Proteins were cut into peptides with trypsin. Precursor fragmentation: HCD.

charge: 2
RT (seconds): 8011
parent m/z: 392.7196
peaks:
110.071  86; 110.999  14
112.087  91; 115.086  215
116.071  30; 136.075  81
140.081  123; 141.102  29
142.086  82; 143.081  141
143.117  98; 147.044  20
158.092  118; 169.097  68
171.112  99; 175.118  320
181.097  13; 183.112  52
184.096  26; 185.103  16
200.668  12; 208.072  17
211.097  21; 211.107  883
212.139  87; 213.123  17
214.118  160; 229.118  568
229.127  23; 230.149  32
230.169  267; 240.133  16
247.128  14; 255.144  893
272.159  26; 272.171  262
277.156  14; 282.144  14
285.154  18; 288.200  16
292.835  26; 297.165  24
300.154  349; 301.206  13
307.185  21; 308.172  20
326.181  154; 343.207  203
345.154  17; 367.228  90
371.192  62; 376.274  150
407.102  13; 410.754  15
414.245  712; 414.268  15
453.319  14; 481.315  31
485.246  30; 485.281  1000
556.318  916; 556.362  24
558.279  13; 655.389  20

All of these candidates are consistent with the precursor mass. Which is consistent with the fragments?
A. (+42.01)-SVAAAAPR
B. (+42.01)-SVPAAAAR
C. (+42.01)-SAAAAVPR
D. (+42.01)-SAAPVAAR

(+42.01)-SVAAAAPR, option A.

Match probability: 99%
Assignments:
485.281 → y5
556.318 → y6
255.144 → y2-NH3
211.107 → b2-H2O
414.245 → y4
229.118 → b2
300.154 → b3
175.118 → y1
272.171 → y2
115.086 → internal AA-CO
343.207 → y3
214.118 → internal AAA
326.181 → y3-NH3
143.081 → internal AA
158.092 → y1-NH3
171.112 → internal VA
143.117 → internal VA-CO
112.087 → Imm-R-NH3
169.097 → internal AP
371.192 → b4
141.102 → internal AP-CO
272.159 → a3
655.389 → y7
285.154 → internal AAAA
240.133 → internal AAP
282.144 → b3-H2O